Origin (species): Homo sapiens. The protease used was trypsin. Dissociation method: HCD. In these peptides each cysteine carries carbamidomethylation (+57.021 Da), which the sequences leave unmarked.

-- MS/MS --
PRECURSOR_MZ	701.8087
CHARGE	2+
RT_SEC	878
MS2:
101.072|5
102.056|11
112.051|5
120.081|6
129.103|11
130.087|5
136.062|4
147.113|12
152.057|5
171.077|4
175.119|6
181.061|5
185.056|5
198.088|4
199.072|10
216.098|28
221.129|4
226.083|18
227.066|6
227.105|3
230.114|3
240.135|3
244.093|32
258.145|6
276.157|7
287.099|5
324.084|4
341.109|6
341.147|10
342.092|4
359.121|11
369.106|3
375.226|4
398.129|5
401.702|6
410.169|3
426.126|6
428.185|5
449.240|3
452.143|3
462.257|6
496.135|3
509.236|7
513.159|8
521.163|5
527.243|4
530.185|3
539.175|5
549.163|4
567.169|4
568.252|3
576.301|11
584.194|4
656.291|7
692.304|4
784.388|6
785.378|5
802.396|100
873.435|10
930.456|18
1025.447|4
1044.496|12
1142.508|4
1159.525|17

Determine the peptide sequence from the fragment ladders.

The precursor appears at m/z 701.8087 with charge 2+; its neutral mass is 1401.603 Da.

From a start of water plus a proton (19.018), the y ions read from the C-terminal end:
y1 147.113: +128.095 = K
y2 276.157: +129.044 = E
y3 375.226: +99.069 = V
y4 462.257: +87.031 = S
y5 576.301: +114.044 = N
y7 802.396: +226.095 = possibly E + P (order not shown)
y8 873.435: +71.039 = A
y9 930.456: +57.021 = G
y10 1044.496: +114.040 = N
y11 1159.525: +115.029 = D
Mass difference, last y ion to MH+: 243.09 = possibly D + Q, or E + N, or G + W (order not shown)

Series: b; read from: N-terminus; start: a proton (1.007):
b2 244.093: +243.086 = possibly D + Q, or E + N, or G + W (order not shown)
b3 359.121: +115.028 = D
b5 530.185: +171.064 = possibly G + N (order not shown)

These steps get as far as {243.086}DNGA{226.095}NSVEK, leaving the gaps open.

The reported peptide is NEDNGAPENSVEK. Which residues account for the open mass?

NE accounts for the 243.086 gap (calc. 243.086).
PE accounts for the 226.095 gap (calc. 226.095).
Its calculated mass is 1401.601 Da, and the precursor gives 1401.603.

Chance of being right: 0.99
Fragment matches: 102.056 imm. E | 129.103 y1-18 | 130.087 y1-17 | 147.113 y1 | 216.098 a2 | 226.083 b2-18 | 227.066 b2-17 | 227.105 int(PE) | 244.093 b2 | 258.145 y2-18 | 276.157 y2 | 287.099 int(DNG) | 341.109 b3-18 | 341.147 int(PEN) | 342.092 b3-17 | 359.121 b3 | 375.226 y3 | 401.702 y7^2 | 462.257 y4 | 513.159 b5-17 | 530.185 b5 | 576.301 y5 | 584.194 b6-17 | 656.291 int(PENSVE) | 784.388 y7-18 | 802.396 y7 | 873.435 y8 | 930.456 y9 | 1044.496 y10 | 1142.508 y11-17 | 1159.525 y11